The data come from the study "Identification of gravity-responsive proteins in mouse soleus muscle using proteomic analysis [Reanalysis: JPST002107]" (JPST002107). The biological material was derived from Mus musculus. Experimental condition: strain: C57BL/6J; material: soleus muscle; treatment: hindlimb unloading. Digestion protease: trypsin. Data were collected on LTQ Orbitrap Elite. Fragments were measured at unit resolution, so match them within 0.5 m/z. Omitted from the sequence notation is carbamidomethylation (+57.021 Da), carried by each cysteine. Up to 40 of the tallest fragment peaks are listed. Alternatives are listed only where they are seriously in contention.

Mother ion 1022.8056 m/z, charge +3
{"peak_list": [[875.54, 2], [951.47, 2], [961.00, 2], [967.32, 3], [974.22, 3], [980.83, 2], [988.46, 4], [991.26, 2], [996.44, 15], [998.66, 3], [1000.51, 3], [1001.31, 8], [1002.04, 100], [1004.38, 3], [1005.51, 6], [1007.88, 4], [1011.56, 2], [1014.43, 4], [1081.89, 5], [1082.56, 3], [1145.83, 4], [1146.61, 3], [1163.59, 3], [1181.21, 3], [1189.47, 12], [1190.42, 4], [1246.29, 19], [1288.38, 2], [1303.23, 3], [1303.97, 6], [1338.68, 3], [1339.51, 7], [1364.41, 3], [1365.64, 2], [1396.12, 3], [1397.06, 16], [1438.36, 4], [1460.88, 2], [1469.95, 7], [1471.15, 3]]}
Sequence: KM(ox)DADLSQLQTEVEEAVQECRNAEEK [fairly confident, 90%]
Modified residues: oxidation on M2
Elemental formula: C123H204N36O51S2
Calculated monoisotopic mass: 3065.3918 Da
Precursor error: +1.0 ppm
Cleavages seen: 4 of 25
Organism: Mus musculus
Precursor neutral mass: 3065.395 Da
Fragment matches: y20 2+ at 1189.47; b9-H2O at 1000.51; y9 at 1163.59; y23 2+ at 1338.68; y22 2+ at 1303.23